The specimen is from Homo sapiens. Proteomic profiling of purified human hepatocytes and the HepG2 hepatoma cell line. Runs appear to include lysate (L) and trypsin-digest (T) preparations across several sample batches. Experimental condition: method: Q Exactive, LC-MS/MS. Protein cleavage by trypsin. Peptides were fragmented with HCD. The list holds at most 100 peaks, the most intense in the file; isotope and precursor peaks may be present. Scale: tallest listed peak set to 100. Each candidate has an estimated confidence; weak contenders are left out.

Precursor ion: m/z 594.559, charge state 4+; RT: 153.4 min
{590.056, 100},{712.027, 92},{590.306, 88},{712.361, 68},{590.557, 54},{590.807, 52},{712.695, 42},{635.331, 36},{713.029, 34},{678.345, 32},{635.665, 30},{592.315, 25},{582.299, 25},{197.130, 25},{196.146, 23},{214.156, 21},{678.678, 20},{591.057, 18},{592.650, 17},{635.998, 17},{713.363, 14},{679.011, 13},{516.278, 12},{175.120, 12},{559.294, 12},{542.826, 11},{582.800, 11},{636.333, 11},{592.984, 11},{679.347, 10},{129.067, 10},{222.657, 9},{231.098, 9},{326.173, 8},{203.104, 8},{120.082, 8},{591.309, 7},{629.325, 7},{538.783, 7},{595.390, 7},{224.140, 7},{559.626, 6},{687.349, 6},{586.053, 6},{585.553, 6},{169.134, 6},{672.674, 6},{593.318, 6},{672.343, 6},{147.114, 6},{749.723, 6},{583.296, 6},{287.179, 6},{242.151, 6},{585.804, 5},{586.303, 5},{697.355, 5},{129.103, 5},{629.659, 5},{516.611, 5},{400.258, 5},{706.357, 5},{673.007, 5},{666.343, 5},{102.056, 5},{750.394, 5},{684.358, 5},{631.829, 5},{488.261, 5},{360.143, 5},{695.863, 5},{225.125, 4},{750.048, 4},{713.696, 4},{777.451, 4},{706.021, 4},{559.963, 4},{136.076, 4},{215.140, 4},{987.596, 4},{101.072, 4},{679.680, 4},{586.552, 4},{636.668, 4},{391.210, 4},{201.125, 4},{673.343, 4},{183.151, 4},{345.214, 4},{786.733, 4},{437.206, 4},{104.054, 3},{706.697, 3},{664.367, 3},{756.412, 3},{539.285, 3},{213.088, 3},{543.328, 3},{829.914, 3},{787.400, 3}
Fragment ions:
  101.072 a1+
  102.056 imm. E
  104.054 imm. M
  175.120 y1+
  197.130 internal-IT-H2O
  203.104 internal-TE-CO
  213.088 internal-TE-H2O
  214.156 a2+
  215.140 internal-IT
  222.657 y3++
  224.140 b2-H2O+
  225.125 b2-NH3+
  231.098 internal-TE
  242.151 b2+
  287.179 y4++
  326.173 b3-NH3+
  360.143 internal-TEE
  488.261 y8++
  516.278 y13+++
  516.611 y13+++ M+1
  538.783 y9++
  539.285 y9++ M+1
  559.294 y14+++
  559.626 y14+++ M+1
  559.963 y14+++ M+2
  582.299 y10++
  582.800 y10++ M+1
  590.056 p-H2O++++
  590.306 p-NH3++++
  590.557 p-NH3++++ M+1
  590.807 p-NH3++++ M+2
  591.057 p-NH3++++ M+3
  592.315 y15+++
  592.650 y15+++ M+1
  592.984 y15+++ M+2
  593.318 y15+++ M+3
  631.829 y11++
  635.331 y16+++
  635.665 y16+++ M+1
  635.998 y16+++ M+2
  636.333 y16+++ M+3
  678.345 y17+++
  678.678 y17+++ M+1
  679.011 y17+++ M+2
  679.347 y17+++ M+3
  687.349 y12-NH3++
  695.863 y12++
  712.027 y18+++
  712.361 y18+++ M+1
  712.695 y18+++ M+2
  713.029 y18+++ M+3
  749.723 y19+++
  756.412 y6-NH3+
Interpretation: QITEEVERQVSTAMAEEIRR
Confidence: almost certain, 99%
Alternative assignments: none
Molecular formula: C97H167N31O36S | Backbone bonds with an ion: 15 of 19 | Species: Homo sapiens | Residues whose order the peaks leave open: A13-E16, I18-R19